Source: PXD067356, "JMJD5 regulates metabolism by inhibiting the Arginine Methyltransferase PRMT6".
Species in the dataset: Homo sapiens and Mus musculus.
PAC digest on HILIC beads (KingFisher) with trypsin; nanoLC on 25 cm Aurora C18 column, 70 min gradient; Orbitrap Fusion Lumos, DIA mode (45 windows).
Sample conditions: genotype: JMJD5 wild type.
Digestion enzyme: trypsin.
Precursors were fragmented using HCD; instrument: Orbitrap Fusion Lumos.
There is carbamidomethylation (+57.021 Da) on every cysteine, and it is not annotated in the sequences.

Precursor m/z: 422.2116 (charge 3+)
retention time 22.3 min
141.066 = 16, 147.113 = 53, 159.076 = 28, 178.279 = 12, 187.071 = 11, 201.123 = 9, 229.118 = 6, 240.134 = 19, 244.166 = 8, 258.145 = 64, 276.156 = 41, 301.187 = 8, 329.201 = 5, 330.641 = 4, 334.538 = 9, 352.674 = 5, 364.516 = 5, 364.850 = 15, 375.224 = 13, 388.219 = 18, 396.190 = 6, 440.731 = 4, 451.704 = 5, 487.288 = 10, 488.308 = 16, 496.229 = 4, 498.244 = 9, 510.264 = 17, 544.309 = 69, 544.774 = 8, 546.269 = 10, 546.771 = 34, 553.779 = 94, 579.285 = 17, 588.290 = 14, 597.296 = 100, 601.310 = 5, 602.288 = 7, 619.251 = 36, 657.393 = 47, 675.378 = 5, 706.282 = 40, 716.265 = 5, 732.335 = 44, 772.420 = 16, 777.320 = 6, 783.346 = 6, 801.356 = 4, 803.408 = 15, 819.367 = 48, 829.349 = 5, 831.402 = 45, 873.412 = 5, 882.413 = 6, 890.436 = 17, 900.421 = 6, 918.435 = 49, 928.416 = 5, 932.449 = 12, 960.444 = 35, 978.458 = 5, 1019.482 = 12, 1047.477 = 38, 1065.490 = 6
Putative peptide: ASSMREDLVEK
How sure: secure
Modified residues: none
Chemical formula: C51H89N15O20S
Monoisotopic mass: 1263.6129 Da
Precursor mass error: +0.1 ppm
Explained intensity: 36%
Cleavages seen: 7 of 10
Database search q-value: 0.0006
Observed mass: 1263.613 Da
Ion assignments:
597.296 → y10^2
553.779 → y9^2
258.145 → y2-H2O
147.113 → y1
276.156 → y2
159.076 → b2
510.264 → y8^2
488.308 → y4
141.066 → b2-H2O
588.290 → y10-H2O^2
375.224 → y3
544.774 → y9-H2O^2
777.320 → b7